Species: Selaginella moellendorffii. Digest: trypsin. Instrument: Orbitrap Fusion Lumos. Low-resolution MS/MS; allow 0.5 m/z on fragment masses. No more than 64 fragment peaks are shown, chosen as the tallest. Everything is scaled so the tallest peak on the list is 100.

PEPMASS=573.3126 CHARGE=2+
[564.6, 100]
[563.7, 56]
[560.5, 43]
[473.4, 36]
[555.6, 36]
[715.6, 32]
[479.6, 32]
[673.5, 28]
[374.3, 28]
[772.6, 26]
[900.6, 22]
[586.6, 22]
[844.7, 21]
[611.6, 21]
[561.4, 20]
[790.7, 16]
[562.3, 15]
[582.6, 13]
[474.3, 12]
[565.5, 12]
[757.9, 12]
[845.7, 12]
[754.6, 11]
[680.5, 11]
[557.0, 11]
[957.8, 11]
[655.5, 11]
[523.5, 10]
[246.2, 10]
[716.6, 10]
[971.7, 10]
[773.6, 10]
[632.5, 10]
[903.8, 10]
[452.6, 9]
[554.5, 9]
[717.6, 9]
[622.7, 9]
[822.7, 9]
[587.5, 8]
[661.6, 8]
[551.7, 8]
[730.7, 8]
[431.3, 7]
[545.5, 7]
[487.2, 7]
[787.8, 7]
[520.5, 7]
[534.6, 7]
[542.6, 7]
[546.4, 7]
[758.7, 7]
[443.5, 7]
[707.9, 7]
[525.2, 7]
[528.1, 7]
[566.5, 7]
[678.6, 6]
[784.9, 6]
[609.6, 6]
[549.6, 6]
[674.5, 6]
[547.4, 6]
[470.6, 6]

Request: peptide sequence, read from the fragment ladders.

The precursor has m/z 573.3126 and charge 2+, which gives a neutral mass of 1144.611 Da.

Reading from the C-terminal end, the y series starts at water plus a proton (19.018):
y2 246.2: +227.2 = a mass that would fit A + R, or K/Q + V, or L/I + N
y3 374.3: +128.1 = K/Q
y4 473.4: +99.1 = V
y5 586.6: +113.2 = L/I
y6 715.6: +129.0 = E
y7 844.7: +129.1 = E
y8 957.8: +113.1 = L/I
Last y ion to MH+: 187.8 = a mass that would fit G + M, or S + T

Beginning at a proton (1.007), read the b ions from the N-terminus:
b? 431.3: +430.3 = a stretch that the mass alone does not identify
b? 560.5: +129.2 = E
b? 673.5: +113.0 = L/I
b? 772.6: +99.1 = V
b? 900.6: +128.0 = K/Q
b? 971.7: +71.1 = A
From the last b ion to the whole peptide (MH+, less water): 155.9 = R

These steps get as far as [187.8]LEELV(K/Q)AR, leaving the gaps open. Mass does not tell L from I, so L stands for either.

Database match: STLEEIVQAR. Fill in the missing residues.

- ST: calculated 188.080, observed 187.8
Total: 1144.609 Da calculated, 1144.611 Da from the precursor.

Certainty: firm
Peak labels: 246.2 [y2], 374.3 [y3], 431.3 [b4], 473.4 [y4], 474.3 [y4 isotope], 479.6 [y8(2+)], 560.5 [b5], 561.4 [b5 isotope], 564.6 [parent-H2O(2+)], 586.6 [y5], 587.5 [y5 isotope], 655.5 [b6-H2O], 673.5 [b6], 674.5 [b6 isotope], 715.6 [y6], 716.6 [y6 isotope], 754.6 [b7-H2O], 772.6 [b7], 773.6 [b7 isotope], 844.7 [y7], 845.7 [y7 isotope], 900.6 [b8], 957.8 [y8], 971.7 [b9]